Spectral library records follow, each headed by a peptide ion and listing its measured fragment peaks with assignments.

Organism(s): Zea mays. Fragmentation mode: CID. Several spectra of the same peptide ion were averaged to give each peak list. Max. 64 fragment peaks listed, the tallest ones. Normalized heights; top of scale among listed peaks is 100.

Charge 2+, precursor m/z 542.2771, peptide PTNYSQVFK
> 294.176 / 17 y2
> 295.134 / 6 b3-H2O
> 298.133 / 6
> 313.147 / 7 b3
> 347.128 / 5
> 357.169 / 7
> 393.244 / 10 y3
> 411.213 / 6
> 448.209 / 17 a4
> 466.188 / 7 int. TNYS
> 475.187 / 13
> 476.165 / 5
> 476.200 / 12 b4
> 483.212 / 5
> 493.195 / 9 int. NYSQ
> 504.276 / 6 y4-NH3
> 518.217 / 5
> 521.300 / 10 y4
> 531.280 / 19
> 533.261 / 9 precursor-H2O++
> 533.753 / 9 precursor-NH3++
> 534.281 / 8
> 545.226 / 8 b5-H2O
> 563.235 / 16 b5
> 576.237 / 6
> 580.260 / 9
> 587.373 / 8
> 592.261 / 16
> 594.245 / 13
> 608.328 / 43 y5
> 616.318 / 12
> 630.347 / 40
> 657.254 / 6
> 665.317 / 8
> 673.281 / 15 b6-H2O
> 675.294 / 6
> 676.284 / 10
> 691.294 / 33 b6
> 693.308 / 21
> 710.356 / 6
> 729.417 / 38
> 730.366 / 8
> 739.332 / 6
> 762.375 / 8 a7
> 771.392 / 45 y6
> 773.332 / 10 b7-NH3
> 781.378 / 6
> 790.359 / 24 b7
> 841.379 / 6
> 843.448 / 8
> 858.456 / 28
> 868.411 / 24 y7-NH3
> 870.438 / 5
> 873.504 / 5
> 883.403 / 7
> 885.436 / 100 y7
> 896.405 / 8
> 951.445 / 5
> 968.477 / 10 y8-H2O
> 969.452 / 9 y8-NH3
> 972.497 / 26
> 986.480 / 92 y8
> 996.467 / 12
> 997.447 / 13
Reliability: 99%

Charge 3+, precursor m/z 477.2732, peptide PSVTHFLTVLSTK
> 335.188 / 34 y3
> 360.193 / 32
> 448.272 / 26 y4
> 494.264 / 20 a5
> 507.259 / 54
> 522.258 / 66 b5
> 523.294 / 43 y9++
> 544.278 / 15
> 547.337 / 26 y5
> 573.818 / 25 y10++
> 599.248 / 37
> 604.312 / 100
> 623.358 / 16 y11++
> 645.344 / 31
> 648.383 / 91 y6
> 666.870 / 87 y12++
> 669.329 / 39 b6
> 684.339 / 22
> 685.353 / 29
> 712.332 / 52
> 761.464 / 77 y7
> 768.394 / 20
> 825.411 / 20
> 865.438 / 26 b8-H2O
> 908.535 / 48 y8
Reliability: 99%

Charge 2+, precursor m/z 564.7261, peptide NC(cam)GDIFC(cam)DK
> 258.048 / 7 b2-NH3
> 262.135 / 10 y2
> 284.171 / 9
> 286.133 / 10 int. GDI
> 322.064 / 10
> 365.216 / 10
> 393.206 / 8
> 411.217 / 15
> 413.069 / 16
> 422.165 / 42 y3
> 424.163 / 9
> 434.256 / 9
> 464.237 / 15
> 480.286 / 30
> 502.190 / 29
> 507.695 / 16 y8++
> 515.181 / 5
> 545.297 / 12
> 547.703 / 8
> 567.235 / 5
> 569.228 / 73 y4
> 599.330 / 7
> 617.341 / 18
> 620.349 / 10
> 647.336 / 10
> 648.348 / 17
> 682.312 / 40 y5
> 688.358 / 8
> 715.403 / 11
> 716.406 / 15
> 717.417 / 23
> 745.385 / 52
> 763.346 / 12
> 797.337 / 32 y6
> 799.355 / 13
> 806.370 / 10
> 830.429 / 17
> 834.386 / 10
> 844.457 / 33
> 854.358 / 100 y7
> 869.390 / 15
> 903.510 / 8
> 905.443 / 22
> 912.467 / 4
> 927.480 / 24
> 929.457 / 9
> 959.488 / 19
> 960.477 / 22
> 999.534 / 8
> 1014.395 / 11 y8
> 1018.525 / 12
Reliability: 99%

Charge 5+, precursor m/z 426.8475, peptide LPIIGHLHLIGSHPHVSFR
> 234.093 / 19
> 254.122 / 15
> 264.181 / 13
> 282.107 / 15
> 323.172 / 40 y5++
> 324.158 / 16 int. HVS
> 344.162 / 13
> 346.225 / 13
> 353.206 / 16
> 369.159 / 17
> 371.706 / 23 y6++
> 384.730 / 16
> 392.190 / 14 y3-NH3
> 394.258 / 20
> 405.216 / 18
> 409.212 / 52 y3
> 410.218 / 54
> 417.216 / 13
> 417.235 / 13 y11+++
> 421.212 / 20 int. PHVS
> 440.727 / 13
> 441.264 / 19 b8++
> 446.225 / 20
> 462.271 / 21
> 462.912 / 16 y12+++
> 469.213 / 14
> 480.282 / 13
> 490.314 / 50
> 500.601 / 20 y13+++
> 506.339 / 13
> 512.760 / 25
> 518.298 / 12 int. PIIGH
> 526.820 / 12
> 530.312 / 27
> 537.308 / 12
> 545.317 / 16
> 546.290 / 14 y14+++
> 554.284 / 17
> 561.304 / 12
> 562.318 / 18
> 565.303 / 21 y15+++
> 568.274 / 12 int. PHVSF
> 568.797 / 13 y10++
> 596.319 / 14
> 600.336 / 12
> 610.331 / 12
> 625.839 / 14
> 628.312 / 14 y5-NH3
> 643.388 / 21
> 644.393 / 35
> 646.339 / 53
> 648.297 / 14
> 672.394 / 26
> 682.368 / 16
> 693.858 / 26 y12++
> 700.350 / 16
> 714.386 / 14
> 727.373 / 14
> 740.447 / 13
> 743.390 / 100
> 768.440 / 33
> 879.451 / 17 y7
> 957.530 / 14
> 1232.637 / 13 y11-NH3
Reliability: 99%

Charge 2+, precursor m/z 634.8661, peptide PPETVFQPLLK
> 337.159 / 9
> 356.213 / 12
> 361.722 / 12
> 391.681 / 9
> 400.197 / 15
> 425.195 / 19 b4
> 426.721 / 9
> 427.219 / 20 int. PETV
> 449.226 / 13
> 468.179 / 9
> 470.327 / 62 y4
> 496.267 / 13 a5
> 508.245 / 15
> 517.210 / 12
> 518.281 / 10
> 523.274 / 9
> 524.271 / 39 b5
> 525.262 / 16
> 538.268 / 15
> 543.294 / 10
> 544.261 / 9
> 546.277 / 15
> 562.273 / 10
> 571.261 / 9
> 572.275 / 11
> 574.288 / 10 int. PETVF
> 577.830 / 15 y10-NH3++
> 586.330 / 92 y10++
> 588.283 / 15
> 625.864 / 17 precursor-H2O++
> 668.298 / 9
> 670.339 / 13
> 671.332 / 22 b6
> 687.310 / 10
> 699.829 / 11
> 710.405 / 10
> 724.031 / 15
> 730.312 / 9
> 730.812 / 29
> 734.418 / 21
> 735.367 / 16
> 735.386 / 26
> 735.411 / 19
> 745.452 / 63 y6
> 751.708 / 12
> 772.396 / 15
> 799.389 / 100 b7
> 832.355 / 14
> 833.492 / 9
> 834.490 / 15
> 835.473 / 11
> 844.521 / 35 y7
> 847.504 / 14
> 848.489 / 17
> 913.993 / 10
> 945.566 / 36 y8
> 981.539 / 9 a9
> 982.556 / 13
> 994.540 / 20
> 1009.516 / 23 b9
> 1074.613 / 36 y9
> 1171.670 / 27 y10
> 1172.658 / 20 y10 isotope
> 1173.679 / 11 y10 2nd isotope
Reliability: 99%